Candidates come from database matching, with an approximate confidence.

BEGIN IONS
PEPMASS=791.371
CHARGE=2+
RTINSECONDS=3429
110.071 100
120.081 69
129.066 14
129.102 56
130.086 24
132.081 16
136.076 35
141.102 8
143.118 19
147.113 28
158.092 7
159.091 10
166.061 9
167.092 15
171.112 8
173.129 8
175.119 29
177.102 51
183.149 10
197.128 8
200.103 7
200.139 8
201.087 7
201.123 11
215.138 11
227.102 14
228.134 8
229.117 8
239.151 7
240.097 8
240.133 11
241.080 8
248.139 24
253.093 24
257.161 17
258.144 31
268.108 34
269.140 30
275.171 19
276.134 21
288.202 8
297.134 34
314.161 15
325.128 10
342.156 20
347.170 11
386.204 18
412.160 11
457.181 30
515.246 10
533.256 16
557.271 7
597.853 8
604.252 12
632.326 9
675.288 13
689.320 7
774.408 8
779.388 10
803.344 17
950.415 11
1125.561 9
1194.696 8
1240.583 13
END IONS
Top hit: [+57.0215]-FHDFAQFVEEQK (prob. 0.80); alternatively FH[+57.0215]DFAQFVEEQK (prob. 0.05); alternatively other (prob. 0.15)
The doubt is over which residue is modified.
Source protein: RNA polymerase-associated protein RapA (rapA, P60241)
Protein positions: 336-347
Neutral mass: 1580.727 Da
Peak labels for the first candidate: 110.07 [imm(H)], 120.08 [imm(F)], 129.10 [y1-H2O], 130.09 [y1-NH3], 147.11 [y1], 177.10 [a1], 200.10 [AQ internal], 201.12 [VE-CO internal], 229.12 [VE internal], 248.14 [QF-CO internal], 253.09 [HD internal], 257.16 [y2-H2O], 258.14 [y2-NH3], 275.17 [y2], 276.13 [QF internal], 314.16 [a2], 342.16 [b2], 347.17 [FAQ internal], 386.20 [y3-H2O], 457.18 [b3], 515.25 [y4-H2O], 533.26 [y4], 604.25 [b4], 632.33 [y5], 675.29 [b5], 689.32 [y11 2+], 779.39 [y6], 803.34 [b6], 950.42 [b7], 1125.56 [y9], 1240.58 [y10]

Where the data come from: The biological material was derived from Escherichia coli. The proteins were cleaved with trypsin. Mass spectrometer: Q Exactive. Fragmentation method: HCD.